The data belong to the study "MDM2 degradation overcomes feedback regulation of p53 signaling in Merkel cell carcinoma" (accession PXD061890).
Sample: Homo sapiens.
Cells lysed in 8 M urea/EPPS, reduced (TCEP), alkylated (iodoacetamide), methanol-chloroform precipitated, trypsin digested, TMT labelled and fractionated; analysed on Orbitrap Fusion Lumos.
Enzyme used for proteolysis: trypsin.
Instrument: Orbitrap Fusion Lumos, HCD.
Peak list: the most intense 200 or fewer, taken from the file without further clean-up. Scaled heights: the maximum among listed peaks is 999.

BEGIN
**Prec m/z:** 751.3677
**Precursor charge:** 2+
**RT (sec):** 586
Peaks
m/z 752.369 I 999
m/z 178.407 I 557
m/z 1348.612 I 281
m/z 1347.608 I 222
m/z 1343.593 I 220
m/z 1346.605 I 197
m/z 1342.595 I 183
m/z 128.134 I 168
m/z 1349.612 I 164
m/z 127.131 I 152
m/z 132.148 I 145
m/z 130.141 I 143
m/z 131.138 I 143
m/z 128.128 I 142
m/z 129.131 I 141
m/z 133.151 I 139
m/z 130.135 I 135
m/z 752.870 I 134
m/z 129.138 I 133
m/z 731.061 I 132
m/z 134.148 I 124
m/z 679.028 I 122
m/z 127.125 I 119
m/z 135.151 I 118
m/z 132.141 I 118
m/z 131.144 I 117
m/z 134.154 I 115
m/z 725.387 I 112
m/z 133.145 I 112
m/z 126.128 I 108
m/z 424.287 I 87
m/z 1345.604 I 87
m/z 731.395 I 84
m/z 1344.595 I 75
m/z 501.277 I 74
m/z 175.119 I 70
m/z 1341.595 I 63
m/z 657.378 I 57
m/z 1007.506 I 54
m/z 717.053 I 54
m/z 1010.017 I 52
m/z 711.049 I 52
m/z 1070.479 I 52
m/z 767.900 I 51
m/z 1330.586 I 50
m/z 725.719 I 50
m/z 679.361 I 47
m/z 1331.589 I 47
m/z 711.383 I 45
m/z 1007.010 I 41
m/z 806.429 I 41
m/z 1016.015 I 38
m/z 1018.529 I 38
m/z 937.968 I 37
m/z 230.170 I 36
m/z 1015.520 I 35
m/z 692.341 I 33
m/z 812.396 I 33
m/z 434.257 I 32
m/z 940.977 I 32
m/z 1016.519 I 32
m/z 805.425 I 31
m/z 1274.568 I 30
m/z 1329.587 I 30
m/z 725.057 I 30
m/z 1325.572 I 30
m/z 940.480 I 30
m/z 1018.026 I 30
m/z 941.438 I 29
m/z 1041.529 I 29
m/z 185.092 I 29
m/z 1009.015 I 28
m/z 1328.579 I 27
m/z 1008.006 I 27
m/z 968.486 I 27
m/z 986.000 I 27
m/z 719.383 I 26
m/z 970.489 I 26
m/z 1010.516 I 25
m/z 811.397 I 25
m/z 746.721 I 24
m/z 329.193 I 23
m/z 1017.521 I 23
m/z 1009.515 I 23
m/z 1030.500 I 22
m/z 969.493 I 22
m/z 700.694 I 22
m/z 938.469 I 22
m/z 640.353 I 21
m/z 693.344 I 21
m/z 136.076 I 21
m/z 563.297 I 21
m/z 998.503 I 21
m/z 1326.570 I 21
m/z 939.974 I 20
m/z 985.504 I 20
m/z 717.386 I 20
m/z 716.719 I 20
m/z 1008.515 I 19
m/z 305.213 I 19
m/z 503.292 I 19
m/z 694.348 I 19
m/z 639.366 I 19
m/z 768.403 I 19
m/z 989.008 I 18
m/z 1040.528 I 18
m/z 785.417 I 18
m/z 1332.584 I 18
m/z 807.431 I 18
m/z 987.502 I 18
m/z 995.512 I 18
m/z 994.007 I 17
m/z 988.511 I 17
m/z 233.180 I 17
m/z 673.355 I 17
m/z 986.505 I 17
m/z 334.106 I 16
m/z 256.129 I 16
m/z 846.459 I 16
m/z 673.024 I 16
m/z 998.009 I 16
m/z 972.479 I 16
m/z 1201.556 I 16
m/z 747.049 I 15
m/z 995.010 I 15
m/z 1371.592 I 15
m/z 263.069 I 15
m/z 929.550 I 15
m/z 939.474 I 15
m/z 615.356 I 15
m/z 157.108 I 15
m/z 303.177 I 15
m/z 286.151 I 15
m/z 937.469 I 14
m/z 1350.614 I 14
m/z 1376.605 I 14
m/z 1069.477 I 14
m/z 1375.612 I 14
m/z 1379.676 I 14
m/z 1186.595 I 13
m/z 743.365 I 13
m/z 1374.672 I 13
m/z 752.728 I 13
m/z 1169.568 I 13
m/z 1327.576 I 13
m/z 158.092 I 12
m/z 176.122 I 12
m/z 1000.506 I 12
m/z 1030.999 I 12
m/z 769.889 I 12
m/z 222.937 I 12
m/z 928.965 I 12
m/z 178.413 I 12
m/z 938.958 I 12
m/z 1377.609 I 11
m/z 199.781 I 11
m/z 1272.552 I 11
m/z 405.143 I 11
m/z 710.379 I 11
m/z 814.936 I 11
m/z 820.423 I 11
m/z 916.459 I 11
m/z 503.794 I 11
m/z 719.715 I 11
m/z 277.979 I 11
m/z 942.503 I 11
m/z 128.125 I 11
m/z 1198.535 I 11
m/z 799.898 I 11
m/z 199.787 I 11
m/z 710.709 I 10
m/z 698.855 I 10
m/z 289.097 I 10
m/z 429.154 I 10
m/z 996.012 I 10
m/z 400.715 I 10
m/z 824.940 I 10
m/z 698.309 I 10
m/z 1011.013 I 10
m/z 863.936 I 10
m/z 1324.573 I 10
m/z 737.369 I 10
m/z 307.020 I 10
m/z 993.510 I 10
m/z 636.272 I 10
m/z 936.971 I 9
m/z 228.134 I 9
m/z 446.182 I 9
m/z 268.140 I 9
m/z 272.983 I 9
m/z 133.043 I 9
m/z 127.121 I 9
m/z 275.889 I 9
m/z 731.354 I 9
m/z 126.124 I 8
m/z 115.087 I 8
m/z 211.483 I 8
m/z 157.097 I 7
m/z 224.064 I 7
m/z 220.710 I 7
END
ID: [+304.2071]-EEELYAC[+57.0215]QR (90%)
Chemical formula: C57[13C]7H101N15[15N]2O22S | Calculated monoisotopic mass: 1500.7203 Da | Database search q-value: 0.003 | From protein: Transmembrane protein 59 (TMEM59, Q9BXS4) | Protein positions: 64-72 | Organism: Homo sapiens | Order not shown by the fragments: A6-C7
Fragment assignments: 175.119 -> y1, 303.177 -> y2, 434.257 -> b1, 563.297 -> b2, 692.341 -> b3, 805.425 -> b4, 968.486 -> b5, 157.108 -> y1-H2O, 158.092 -> y1-NH3, 286.151 -> y2-NH3, 446.182 -> y3-NH3, 133.043 -> imm. C(cam), 136.076 -> imm. Y, 305.213 -> tag ion, 126.124 -> reporter ion, 126.128 -> reporter ion, 127.121 -> reporter ion, 127.125 -> reporter ion, 127.131 -> reporter ion, 128.125 -> reporter ion, 128.128 -> reporter ion, 128.134 -> reporter ion, 129.131 -> reporter ion, 129.138 -> reporter ion, 130.135 -> reporter ion, 130.141 -> reporter ion, 131.138 -> reporter ion, 131.144 -> reporter ion, 132.141 -> reporter ion, 132.148 -> reporter ion, 133.145 -> reporter ion, 133.151 -> reporter ion, 134.148 -> reporter ion, 134.154 -> reporter ion, 135.151 -> reporter ion, 176.122 -> y1 M+1, 693.344 -> b3 M+1, 694.348 -> b3 M+2, 969.493 -> b5 M+1, 970.489 -> b5 M+2